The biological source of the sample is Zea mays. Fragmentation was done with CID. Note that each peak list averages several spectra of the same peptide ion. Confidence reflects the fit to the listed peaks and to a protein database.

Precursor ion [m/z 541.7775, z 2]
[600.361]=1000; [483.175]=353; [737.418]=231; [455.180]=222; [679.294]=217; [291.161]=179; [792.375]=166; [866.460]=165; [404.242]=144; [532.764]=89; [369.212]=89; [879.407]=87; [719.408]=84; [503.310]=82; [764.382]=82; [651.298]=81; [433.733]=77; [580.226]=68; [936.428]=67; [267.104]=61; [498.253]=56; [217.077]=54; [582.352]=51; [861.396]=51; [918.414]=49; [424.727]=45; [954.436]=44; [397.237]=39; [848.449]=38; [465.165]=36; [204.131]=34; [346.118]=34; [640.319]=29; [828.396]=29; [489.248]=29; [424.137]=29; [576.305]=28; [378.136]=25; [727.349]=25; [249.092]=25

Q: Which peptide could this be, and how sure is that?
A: SEEHPVISGK (confidence 99%)

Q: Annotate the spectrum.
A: 204.13 y2 | 217.08 b2 | 249.09 EH-H2O internal | 267.10 EH internal | 291.16 y3 | 346.12 b3 | 369.21 y7++ | 397.24 PVIS internal | 404.24 y4 | 424.73 y8-H2O++ | 433.73 y8++ | 455.18 a4 | 465.17 b4-H2O | 483.18 b4 | 489.25 y9-H2O++ | 498.25 y9++ | 503.31 y5 | 532.76 precursor-H2O++ | 580.23 b5 | 582.35 y6-H2O | 600.36 y6 | 651.30 a6 | 679.29 b6 | 719.41 y7-H2O | 737.42 y7 | 764.38 a7 | 792.38 b7 | 848.45 y8-H2O | 861.40 b8-H2O | 866.46 y8 | 879.41 b8 | 918.41 b9-H2O | 936.43 b9

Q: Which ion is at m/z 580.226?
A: Identity of m/z 580.226: b5 - the first 5 residues (SEEHP), charge 1+.

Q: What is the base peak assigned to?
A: Peak m/z 600.361 -> y6: the last 6 residues (PVISGK), charge 1+.

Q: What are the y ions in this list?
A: y2, y3, y4, y5, y6, y7, y8 and y9.

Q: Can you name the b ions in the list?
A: b2, b3, b4, b5, b6, b7, b8 and b9.